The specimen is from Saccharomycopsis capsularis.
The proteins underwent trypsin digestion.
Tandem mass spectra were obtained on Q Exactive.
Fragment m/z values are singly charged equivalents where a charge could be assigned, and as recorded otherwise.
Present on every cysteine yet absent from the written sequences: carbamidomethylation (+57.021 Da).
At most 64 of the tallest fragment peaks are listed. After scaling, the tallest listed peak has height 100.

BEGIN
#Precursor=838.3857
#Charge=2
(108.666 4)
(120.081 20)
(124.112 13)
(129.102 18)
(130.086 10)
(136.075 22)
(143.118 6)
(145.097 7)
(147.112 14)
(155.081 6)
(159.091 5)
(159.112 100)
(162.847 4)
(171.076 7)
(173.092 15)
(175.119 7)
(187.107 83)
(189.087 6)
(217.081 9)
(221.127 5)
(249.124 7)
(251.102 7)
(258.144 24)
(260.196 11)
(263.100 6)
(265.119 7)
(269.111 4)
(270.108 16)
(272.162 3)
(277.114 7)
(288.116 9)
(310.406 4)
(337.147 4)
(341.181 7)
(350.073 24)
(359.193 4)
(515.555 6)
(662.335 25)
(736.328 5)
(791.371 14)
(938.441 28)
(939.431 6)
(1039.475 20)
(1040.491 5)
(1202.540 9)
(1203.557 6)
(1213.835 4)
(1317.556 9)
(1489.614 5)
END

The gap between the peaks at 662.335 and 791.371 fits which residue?
The spacing of 129.036 matches glutamate (E), whose residue mass is 129.043.

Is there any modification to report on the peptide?
None to report.

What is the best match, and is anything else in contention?
#1 SVATDYTFEGSEEIK - confident, 99%

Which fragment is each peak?
120.081 imm F | 129.102 y1-H2O | 130.086 y1-NH3 | 136.075 imm Y | 145.097 int AT-CO | 147.112 y1 | 155.081 int AT-H2O | 159.112 a2 | 173.092 int AT | 187.107 b2 | 189.087 int TD-CO | 217.081 int TD | 221.127 int TF-CO | 249.124 int TF | 258.144 b3 | 260.196 y2 | 265.119 int YT | 270.108 int ATD-H2O | 272.162 int VAT | 288.116 int ATD | 341.181 b4-H2O | 359.193 b4 | 662.335 y6 | 736.328 y13-H2O++ | 791.371 y7 | 938.441 y8 | 1039.475 y9 | 1202.540 y10

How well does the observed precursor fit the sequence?
Since the calculated m/z is 838.3885, the error works out to -3.3 ppm.